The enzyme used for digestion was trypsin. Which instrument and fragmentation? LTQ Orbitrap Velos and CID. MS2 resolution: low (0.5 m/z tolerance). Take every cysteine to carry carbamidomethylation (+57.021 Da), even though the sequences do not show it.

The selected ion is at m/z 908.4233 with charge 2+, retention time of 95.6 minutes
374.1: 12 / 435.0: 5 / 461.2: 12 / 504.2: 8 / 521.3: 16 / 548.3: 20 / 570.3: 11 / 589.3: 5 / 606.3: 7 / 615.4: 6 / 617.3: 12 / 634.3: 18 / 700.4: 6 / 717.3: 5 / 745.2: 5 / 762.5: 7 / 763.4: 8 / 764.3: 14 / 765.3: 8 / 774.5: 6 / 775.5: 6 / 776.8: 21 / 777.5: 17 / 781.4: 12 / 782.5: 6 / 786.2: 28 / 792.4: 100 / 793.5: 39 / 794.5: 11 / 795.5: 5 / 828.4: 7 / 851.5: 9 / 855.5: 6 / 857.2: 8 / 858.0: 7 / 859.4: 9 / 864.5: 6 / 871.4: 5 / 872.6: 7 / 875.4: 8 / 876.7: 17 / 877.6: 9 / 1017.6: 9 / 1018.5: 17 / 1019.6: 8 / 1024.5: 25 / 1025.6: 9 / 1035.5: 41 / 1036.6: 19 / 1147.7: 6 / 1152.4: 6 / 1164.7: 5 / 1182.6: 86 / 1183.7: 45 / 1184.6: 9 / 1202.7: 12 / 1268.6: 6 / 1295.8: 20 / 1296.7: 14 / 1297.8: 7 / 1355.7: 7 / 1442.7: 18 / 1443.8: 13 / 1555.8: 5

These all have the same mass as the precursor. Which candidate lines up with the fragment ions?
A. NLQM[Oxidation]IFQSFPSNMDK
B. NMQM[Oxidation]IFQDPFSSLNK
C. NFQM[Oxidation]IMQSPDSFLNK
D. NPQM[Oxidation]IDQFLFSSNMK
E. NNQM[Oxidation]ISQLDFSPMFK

Option B: NMQM[Oxidation]IFQDPFSSLNK. Counting the matched b and y ions gives 3 for A, 17 for B, 9 for C, 1 for D and 5 for E.

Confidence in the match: highly likely
Not ruled out: NM[Oxidation]QMIFQDPFSSLNK (less likely)
Peak assignments, taking the likeliest candidate:
461.2 y4
548.3 y5
792.4 y7
1035.5 y9
1182.6 y10
1295.8 y11
786.2 y13^2+
851.5 y14^2+
521.3 b4
634.3 b5
781.4 b6
1024.5 b8
1268.6 b10
1355.7 b11
1555.8 b13
774.5 y7-18
1018.5 y9-17
1164.7 y10-18
504.2 b4-17
617.3 b5-17
763.4 b6-18
764.3 b6-17
606.3 a5
374.1 b3 or y3
1442.7 y12 or b12
765.3 b6-17 13C
782.5 b6 13C
793.5 y7 13C
1019.6 y9-17 13C
1025.6 b8 13C
1036.6 y9 13C
1183.7 y10 13C
1296.7 y11 13C